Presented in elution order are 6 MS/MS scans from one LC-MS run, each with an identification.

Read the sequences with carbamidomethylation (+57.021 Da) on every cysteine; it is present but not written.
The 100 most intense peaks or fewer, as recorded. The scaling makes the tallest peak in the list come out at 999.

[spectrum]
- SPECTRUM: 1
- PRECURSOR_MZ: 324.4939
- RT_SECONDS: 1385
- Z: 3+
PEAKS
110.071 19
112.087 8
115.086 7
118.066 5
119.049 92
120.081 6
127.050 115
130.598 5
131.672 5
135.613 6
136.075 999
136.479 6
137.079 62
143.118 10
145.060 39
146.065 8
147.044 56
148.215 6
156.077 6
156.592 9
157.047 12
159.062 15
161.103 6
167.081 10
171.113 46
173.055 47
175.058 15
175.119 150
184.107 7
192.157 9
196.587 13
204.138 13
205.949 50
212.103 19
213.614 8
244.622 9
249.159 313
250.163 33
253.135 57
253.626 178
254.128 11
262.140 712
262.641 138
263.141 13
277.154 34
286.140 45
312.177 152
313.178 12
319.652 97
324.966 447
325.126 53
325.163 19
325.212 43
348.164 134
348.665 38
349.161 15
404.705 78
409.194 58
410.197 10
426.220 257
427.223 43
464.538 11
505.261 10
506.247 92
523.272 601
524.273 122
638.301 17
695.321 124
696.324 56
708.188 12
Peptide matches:
#1 YLGDPNHR, 99%
Precursor mass error: -2.3 ppm
Fragment annotation:
110.071 → imm(H)
112.087 → imm(R-17)
136.075 → imm(Y)
137.079 → imm(Y) M+1
143.118 → int(LG-28)
145.060 → int(GD-28)
146.065 → int(GD-28) M+1
156.592 → y2^2+
171.113 → int(LG)
173.055 → int(GD)
175.119 → y1
184.107 → int(PN-28)
212.103 → int(PN)
213.614 → y3^2+
249.159 → a2
250.163 → a2 M+1
253.626 → y4-17^2+
254.128 → y4-17^2+ M+1
262.140 → y4^2+
262.641 → y4^2+ M+1
263.141 → y4^2+ M+2
277.154 → b2
286.140 → int(LGD)
312.177 → y2
313.178 → y2 M+1
319.652 → y5^2+
348.164 → y6^2+
348.665 → y6^2+ M+1
349.161 → int(PNH)
404.705 → y7^2+
409.194 → y3-17
410.197 → y3-17 M+1
426.220 → y3
427.223 → y3 M+1
505.261 → y4-18
506.247 → y4-17
523.272 → y4
524.273 → y4 M+1
638.301 → y5
695.321 → y6
696.324 → y6 M+1

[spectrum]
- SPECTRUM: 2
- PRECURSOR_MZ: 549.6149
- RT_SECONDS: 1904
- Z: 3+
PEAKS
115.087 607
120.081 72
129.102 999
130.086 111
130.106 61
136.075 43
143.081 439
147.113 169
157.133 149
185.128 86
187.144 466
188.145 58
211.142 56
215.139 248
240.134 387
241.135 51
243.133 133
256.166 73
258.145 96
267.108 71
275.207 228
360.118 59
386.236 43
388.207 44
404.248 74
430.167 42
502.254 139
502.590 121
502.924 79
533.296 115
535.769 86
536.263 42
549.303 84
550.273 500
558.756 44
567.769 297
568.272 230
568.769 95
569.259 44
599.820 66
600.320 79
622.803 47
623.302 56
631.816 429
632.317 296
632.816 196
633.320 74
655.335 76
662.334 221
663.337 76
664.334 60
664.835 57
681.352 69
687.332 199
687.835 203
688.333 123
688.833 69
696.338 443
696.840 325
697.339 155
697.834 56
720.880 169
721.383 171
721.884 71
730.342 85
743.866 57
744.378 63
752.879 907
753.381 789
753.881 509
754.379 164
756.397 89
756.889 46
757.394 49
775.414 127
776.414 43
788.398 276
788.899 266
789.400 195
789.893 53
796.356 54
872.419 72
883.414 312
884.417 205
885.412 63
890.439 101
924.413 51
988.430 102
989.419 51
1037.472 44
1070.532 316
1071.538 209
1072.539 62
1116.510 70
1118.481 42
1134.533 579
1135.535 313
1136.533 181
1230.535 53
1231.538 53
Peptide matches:
#1 AALEKPM[Oxidation]DLEEEKK, 99%
Precursor mass error: -0.3 ppm
Fragment annotation:
115.087 → a2
129.102 → y1-18
130.086 → y1-17
130.106 → y1-18 M+1
143.081 → b2
147.113 → y1
157.133 → int(AL-28)
185.128 → int(AL)
215.139 → int(LE-28)
243.133 → int(LE)
256.166 → b3
258.145 → y4-18^2+
275.207 → y2
386.236 → y3-18
404.248 → y3
502.254 → y12^3+
502.590 → y12^3+ M+1
502.924 → y12^3+ M+2
533.296 → y4
535.769 → y9-64^2+
567.769 → y9^2+
568.272 → y9^2+ M+1
568.769 → y9^2+ M+2
599.820 → y10-64^2+
600.320 → y10-64^2+ M+1
623.302 → y10-17^2+
631.816 → y10^2+
632.317 → y10^2+ M+1
632.816 → y10^2+ M+2
633.320 → y10^2+ M+3
662.334 → y5
663.337 → y5 M+1
664.334 → y11-64^2+
664.835 → y11-64^2+ M+1
687.332 → y11-18^2+
687.835 → y11-18^2+ M+1
688.333 → y11-18^2+ M+2
688.833 → y11-18^2+ M+3
696.338 → y11^2+
696.840 → y11^2+ M+1
697.339 → y11^2+ M+2
720.880 → y12-64^2+
721.383 → y12-64^2+ M+1
721.884 → y12-64^2+ M+2
752.879 → y12^2+
753.381 → y12^2+ M+1
753.881 → y12^2+ M+2
754.379 → y12^2+ M+3
756.397 → y13-64^2+
775.414 → y6
776.414 → y6 M+1
788.398 → y13^2+
788.899 → y13^2+ M+1
789.400 → y13^2+ M+2
872.419 → b8
890.439 → y7
1037.472 → y8
1070.532 → y9-64
1071.538 → y9-64 M+1
1072.539 → y9-64 M+2
1134.533 → y9
1135.535 → y9 M+1
1136.533 → y9 M+2

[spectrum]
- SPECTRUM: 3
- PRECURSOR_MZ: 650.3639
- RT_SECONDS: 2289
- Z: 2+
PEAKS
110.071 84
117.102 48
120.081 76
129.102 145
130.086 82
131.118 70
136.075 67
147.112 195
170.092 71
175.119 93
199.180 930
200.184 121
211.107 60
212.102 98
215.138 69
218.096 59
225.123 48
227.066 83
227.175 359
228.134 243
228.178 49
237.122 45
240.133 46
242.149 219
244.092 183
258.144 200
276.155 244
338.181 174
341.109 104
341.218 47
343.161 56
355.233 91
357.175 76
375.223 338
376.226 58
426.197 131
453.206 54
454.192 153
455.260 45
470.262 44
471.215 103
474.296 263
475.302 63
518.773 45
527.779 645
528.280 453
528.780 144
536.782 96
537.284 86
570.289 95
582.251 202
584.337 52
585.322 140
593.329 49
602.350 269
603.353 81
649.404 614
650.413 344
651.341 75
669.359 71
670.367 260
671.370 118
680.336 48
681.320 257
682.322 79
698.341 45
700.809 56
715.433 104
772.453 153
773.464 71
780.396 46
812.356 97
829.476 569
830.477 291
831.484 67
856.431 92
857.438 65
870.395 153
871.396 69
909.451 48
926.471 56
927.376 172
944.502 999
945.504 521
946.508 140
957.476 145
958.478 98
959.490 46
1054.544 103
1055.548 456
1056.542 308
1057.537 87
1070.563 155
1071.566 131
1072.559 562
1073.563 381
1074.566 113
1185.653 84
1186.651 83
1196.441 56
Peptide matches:
#1 ILQDGGLQVVEK picked at isotope +1, 90%
Fragment annotation:
129.102 → y1-18
130.086 → y1-17
147.112 → y1
199.180 → a2
200.184 → a2 M+1
227.175 → b2
228.134 → int(QV)
228.178 → b2 M+1
242.149 → int(LQ)
244.092 → int(QD)
258.144 → y2-18
276.155 → y2
341.218 → int(LQV)
343.161 → int(DGGL)
355.233 → b3
357.175 → int(LQD)
375.223 → y3
376.226 → y3 M+1
470.262 → b4
474.296 → y4
475.302 → y4 M+1
527.779 → y10-18^2+
528.280 → y10-18^2+ M+1
528.780 → y10-18^2+ M+2
536.782 → y10^2+
537.284 → y10^2+ M+1
584.337 → y5-18
585.322 → y5-17
593.329 → y11^2+
602.350 → y5
603.353 → y5 M+1
715.433 → y6
772.453 → y7
829.476 → y8
830.477 → y8 M+1
831.484 → y8 M+2
944.502 → y9
945.504 → y9 M+1
946.508 → y9 M+2
1054.544 → y10-18
1055.548 → y10-18 M+1
1072.559 → y10
1073.563 → y10 M+1
1074.566 → y10 M+2
1185.653 → y11
1186.651 → y11 M+1

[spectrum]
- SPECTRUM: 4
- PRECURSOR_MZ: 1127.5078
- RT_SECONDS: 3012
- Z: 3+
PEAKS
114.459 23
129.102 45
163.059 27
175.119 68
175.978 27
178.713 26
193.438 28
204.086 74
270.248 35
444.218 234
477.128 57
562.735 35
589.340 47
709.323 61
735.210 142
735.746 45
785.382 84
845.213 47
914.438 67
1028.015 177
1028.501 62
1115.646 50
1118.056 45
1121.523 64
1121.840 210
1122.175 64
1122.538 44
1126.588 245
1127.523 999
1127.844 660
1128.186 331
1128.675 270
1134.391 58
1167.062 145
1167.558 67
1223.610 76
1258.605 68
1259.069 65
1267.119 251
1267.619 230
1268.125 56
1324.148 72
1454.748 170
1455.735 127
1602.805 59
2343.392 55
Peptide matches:
#1 DDMDEEISIYDGRWEIEELKENQVPGDR, 90%
Precursor mass error: -4.0 ppm
Fragment annotation:
175.119 → y1
444.218 → y4
477.128 → b4
735.210 → b6
785.382 → y7
914.438 → y8
1028.015 → y17^2+
1121.523 → p-18^3+
1121.840 → p-17^3+
1122.175 → p-17^3+ M+1
1167.062 → y19^2+
1167.558 → y19^2+ M+1
1223.610 → y20^2+
1258.605 → y21-17^2+
1267.119 → y21^2+
1267.619 → y21^2+ M+1
1268.125 → y21^2+ M+2

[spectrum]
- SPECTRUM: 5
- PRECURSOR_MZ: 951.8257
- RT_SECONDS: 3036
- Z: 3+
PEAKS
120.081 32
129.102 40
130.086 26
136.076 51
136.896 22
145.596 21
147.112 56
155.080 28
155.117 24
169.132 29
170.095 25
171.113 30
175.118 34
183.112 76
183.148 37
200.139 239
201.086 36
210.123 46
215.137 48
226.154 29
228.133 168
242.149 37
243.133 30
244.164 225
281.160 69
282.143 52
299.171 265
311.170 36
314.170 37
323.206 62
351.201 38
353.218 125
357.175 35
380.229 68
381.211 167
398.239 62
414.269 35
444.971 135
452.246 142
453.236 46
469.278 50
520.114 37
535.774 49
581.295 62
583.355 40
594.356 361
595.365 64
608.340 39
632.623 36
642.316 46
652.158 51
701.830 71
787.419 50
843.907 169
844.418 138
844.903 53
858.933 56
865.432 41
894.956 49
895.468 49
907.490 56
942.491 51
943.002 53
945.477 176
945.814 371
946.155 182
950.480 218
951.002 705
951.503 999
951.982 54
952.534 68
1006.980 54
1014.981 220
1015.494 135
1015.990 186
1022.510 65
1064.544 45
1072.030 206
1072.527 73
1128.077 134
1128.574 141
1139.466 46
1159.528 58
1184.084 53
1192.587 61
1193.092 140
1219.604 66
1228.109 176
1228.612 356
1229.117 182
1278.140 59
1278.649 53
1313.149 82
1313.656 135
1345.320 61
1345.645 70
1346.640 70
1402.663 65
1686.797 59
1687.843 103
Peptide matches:
#1 QVAVAELLENVGQVNEHDGGAQPGPVPK picked at isotope +1, 90%
Fragment annotation:
129.102 → y1-18
130.086 → y1-17
147.112 → y1
155.080 → int(PG)
171.113 → int(VA)
200.139 → a2
201.086 → int(AE)
210.123 → b2-18
215.137 → int(EL-28)
226.154 → y2-18
228.133 → b2
242.149 → int(AVA)
243.133 → int(EL)
244.164 → y2
281.160 → b3-18
282.143 → b3-17
299.171 → b3
314.170 → int(AEL)
351.201 → int(PGPV)
357.175 → int(LEN)
380.229 → b4-18
381.211 → b4-17
398.239 → b4
452.246 → b5-17
469.278 → b5
581.295 → b6-17
594.356 → y6
701.830 → y14^2+
843.907 → y17^2+
907.490 → y10
945.477 → p-18^3+
945.814 → p-17^3+
946.155 → p-17^3+ M+1
1014.981 → y20^2+
1022.510 → y11
1128.077 → y22^2+
1128.574 → y22^2+ M+1
1184.084 → y23-17^2+
1192.587 → y23^2+
1193.092 → y23^2+ M+1
1219.604 → y24-17^2+
1228.109 → y24^2+
1228.612 → y24^2+ M+1
1229.117 → y24^2+ M+2
1313.149 → y26^2+
1313.656 → y26^2+ M+1
1402.663 → y14
1686.797 → y17

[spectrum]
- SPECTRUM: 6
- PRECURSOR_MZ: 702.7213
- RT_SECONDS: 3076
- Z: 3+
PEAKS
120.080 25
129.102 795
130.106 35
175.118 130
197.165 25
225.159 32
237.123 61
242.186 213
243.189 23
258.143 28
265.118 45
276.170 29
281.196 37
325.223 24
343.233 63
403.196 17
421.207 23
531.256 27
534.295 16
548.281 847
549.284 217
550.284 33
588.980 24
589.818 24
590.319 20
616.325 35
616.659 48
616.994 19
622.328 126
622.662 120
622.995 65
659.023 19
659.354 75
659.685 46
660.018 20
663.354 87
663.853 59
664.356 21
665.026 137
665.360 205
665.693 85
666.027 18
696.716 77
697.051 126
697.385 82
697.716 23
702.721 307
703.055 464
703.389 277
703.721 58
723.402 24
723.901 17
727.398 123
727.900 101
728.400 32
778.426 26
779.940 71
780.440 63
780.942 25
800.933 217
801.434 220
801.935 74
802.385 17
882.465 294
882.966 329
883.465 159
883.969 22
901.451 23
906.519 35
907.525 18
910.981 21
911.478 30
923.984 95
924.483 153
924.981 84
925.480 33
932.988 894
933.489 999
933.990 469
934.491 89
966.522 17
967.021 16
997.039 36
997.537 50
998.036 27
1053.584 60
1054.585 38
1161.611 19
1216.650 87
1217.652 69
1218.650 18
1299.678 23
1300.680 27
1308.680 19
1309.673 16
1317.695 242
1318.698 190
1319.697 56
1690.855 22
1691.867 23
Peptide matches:
#1 LKTYFKFFIVRDPFER, 99%
Precursor mass error: -2.0 ppm
Fragment annotation:
120.080 → imm(F)
175.118 → y1
225.159 → b2-17
237.123 → int(TY-28)
242.186 → b2
243.189 → b2 M+1
265.118 → int(TY)
276.170 → int(FK)
325.223 → b3-18
343.233 → b3
531.256 → y4-17
548.281 → y4
549.284 → y4 M+1
550.284 → y4 M+2
589.818 → y9^2+
590.319 → y9^2+ M+1
622.328 → y14^3+
622.662 → y14^3+ M+1
622.995 → y14^3+ M+2
663.354 → y10^2+
663.853 → y10^2+ M+1
664.356 → y10^2+ M+2
665.026 → y15^3+
665.360 → y15^3+ M+1
665.693 → y15^3+ M+2
666.027 → y15^3+ M+3
696.716 → p-18^3+
697.051 → p-17^3+
697.385 → p-17^3+ M+1
697.716 → p-17^3+ M+2
702.721 → p^3+
703.055 → p^3+ M+1
703.389 → p^3+ M+2
703.721 → p^3+ M+3
727.398 → y11^2+
727.900 → y11^2+ M+1
728.400 → y11^2+ M+2
779.940 → b12^2+
780.440 → b12^2+ M+1
780.942 → b12^2+ M+2
800.933 → y12^2+
801.434 → y12^2+ M+1
801.935 → y12^2+ M+2
802.385 → y6-17
882.465 → y13^2+
882.966 → y13^2+ M+1
883.465 → y13^2+ M+2
883.969 → y13^2+ M+3
901.451 → y7-17
923.984 → y14-18^2+
924.483 → y14-17^2+
924.981 → y14-17^2+ M+1
925.480 → y14-17^2+ M+2
932.988 → y14^2+
933.489 → y14^2+ M+1
933.990 → y14^2+ M+2
934.491 → y14^2+ M+3
966.522 → b15^2+
967.021 → b15^2+ M+1
997.039 → y15^2+
997.537 → y15^2+ M+1
998.036 → y15^2+ M+2
1053.584 → p^2+
1161.611 → y9-17
1308.680 → y10-17
1309.673 → y10-17 M+1

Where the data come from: Sample origin: Homo sapiens. Protease: trypsin. Precursors were fragmented using HCD.